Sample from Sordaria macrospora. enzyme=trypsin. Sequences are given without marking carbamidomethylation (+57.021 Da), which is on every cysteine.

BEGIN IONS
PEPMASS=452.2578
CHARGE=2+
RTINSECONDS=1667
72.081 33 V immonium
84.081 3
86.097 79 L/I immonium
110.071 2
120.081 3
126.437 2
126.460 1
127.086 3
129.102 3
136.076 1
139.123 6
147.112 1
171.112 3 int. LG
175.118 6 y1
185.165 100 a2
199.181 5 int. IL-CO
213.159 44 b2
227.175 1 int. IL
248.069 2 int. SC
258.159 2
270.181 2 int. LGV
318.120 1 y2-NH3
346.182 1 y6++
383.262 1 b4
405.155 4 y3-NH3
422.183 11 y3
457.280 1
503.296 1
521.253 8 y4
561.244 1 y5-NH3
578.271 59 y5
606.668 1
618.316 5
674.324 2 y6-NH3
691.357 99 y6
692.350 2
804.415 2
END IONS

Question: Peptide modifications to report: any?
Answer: Nope.

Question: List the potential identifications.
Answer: VILGVSCR
ID confidence: almost certain

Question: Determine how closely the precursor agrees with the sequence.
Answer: Error in ppm: +0.3 (calculated m/z 452.2577).

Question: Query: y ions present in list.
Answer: y1, y3, y4, y5 and y6.

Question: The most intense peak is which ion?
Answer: That peak, m/z 185.165, is a2: the first 2 residues (VI), charge 1+, minus CO.

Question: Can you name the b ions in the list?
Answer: b2 and b4.